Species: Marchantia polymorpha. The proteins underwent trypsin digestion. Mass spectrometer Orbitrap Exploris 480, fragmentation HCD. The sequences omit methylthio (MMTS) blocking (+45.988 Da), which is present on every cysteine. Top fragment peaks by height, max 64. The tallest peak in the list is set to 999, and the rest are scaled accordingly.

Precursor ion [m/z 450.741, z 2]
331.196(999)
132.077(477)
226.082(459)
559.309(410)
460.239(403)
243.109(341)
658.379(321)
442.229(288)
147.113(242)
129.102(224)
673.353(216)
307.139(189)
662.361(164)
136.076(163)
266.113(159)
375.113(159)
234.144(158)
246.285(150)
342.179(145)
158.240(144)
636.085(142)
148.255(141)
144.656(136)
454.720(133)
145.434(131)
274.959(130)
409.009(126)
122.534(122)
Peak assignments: 147.113 [y1] | 234.144 [y2] | 331.196 [y3] | 460.239 [y4] | 559.309 [y5] | 658.379 [y6] | 243.109 [b2] | 342.179 [b3] | 129.102 [y1-H2O] | 226.082 [b2-NH3] | 442.229 [precursor-NH3^2]
Proposed peptide: NQVVEPSK
Estimated confidence: near certain, 99%
Mods: none
Backbone bonds with an ion: 6 of 7
Precursor neutral mass: 899.467 Da